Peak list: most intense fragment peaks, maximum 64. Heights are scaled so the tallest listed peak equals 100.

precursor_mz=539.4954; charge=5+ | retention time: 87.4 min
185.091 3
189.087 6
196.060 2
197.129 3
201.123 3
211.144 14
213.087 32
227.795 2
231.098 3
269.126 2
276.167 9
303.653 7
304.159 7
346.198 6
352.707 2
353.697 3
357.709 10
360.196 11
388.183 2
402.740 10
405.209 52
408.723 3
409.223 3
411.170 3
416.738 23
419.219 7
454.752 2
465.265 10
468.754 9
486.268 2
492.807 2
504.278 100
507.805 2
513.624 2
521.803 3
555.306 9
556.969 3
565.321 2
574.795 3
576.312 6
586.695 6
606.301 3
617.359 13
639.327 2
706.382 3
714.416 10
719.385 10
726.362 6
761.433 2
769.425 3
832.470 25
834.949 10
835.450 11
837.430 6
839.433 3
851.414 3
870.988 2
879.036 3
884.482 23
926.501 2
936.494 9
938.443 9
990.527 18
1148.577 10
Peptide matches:
1. AGKPHDLLPLSGLTHMVPDPLVTER, probability 0.99
PTMs: none; Chemical formula: C120H197N33O35S; Mass error: +1.3 ppm; Protein's organism: Myxococcus xanthus; Precursor neutral mass: 2692.441 Da
Explained peaks:
185.091 3 int PD-CO
189.087 6 n/a
196.060 2 n/a
197.129 3 int VP
201.123 3 int LS
211.144 14 int LP
213.087 32 int PD
227.795 2 n/a
231.098 3 int TE
269.126 2 n/a
276.167 9 n/a
303.653 7 b6(2+)
304.159 7 y2
346.198 6 n/a
352.707 2 n/a
353.697 3 n/a
357.709 10 y6(2+)
360.196 11 b7(2+)
388.183 2 y3-NH3
402.740 10 n/a
405.209 52 y3
408.723 3 n/a
409.223 3 n/a
411.170 3 n/a
416.738 23 b8(2+)
419.219 7 n/a
454.752 2 y8-H2O(2+)
465.265 10 b9(2+)
468.754 9 n/a
486.268 2 y4-H2O
492.807 2 n/a
504.278 100 y4
507.805 2 n/a
513.624 2 n/a
521.803 3 b10(2+)
555.306 9 n/a
556.969 3 b16(3+)
565.321 2 b11(2+)
574.795 3 n/a
576.312 6 int PHDLL
586.695 6 n/a
606.301 3 b6
617.359 13 y5
639.327 2 n/a
706.382 3 n/a
714.416 10 y6
719.385 10 b7
726.362 6 n/a
761.433 2 n/a
769.425 3 b15(2+)
832.470 25 b8
834.949 10 b16(2+)
835.450 11 b16(2+) M+1
837.430 6 n/a
839.433 3 n/a
851.414 3 n/a
870.988 2 n/a
879.036 3 n/a
884.482 23 b17(2+)
926.501 2 y8
936.494 9 n/a
938.443 9 n/a
990.527 18 b19(2+)
1148.577 10 n/a

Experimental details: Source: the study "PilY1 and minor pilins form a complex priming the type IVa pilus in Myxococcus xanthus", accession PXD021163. Material from Myxococcus xanthus DK 1622 was analysed. Conditions of this sample: strain: DK1622 derivative. Enzymatic digestion was performed using trypsin. The instrument was Q Exactive.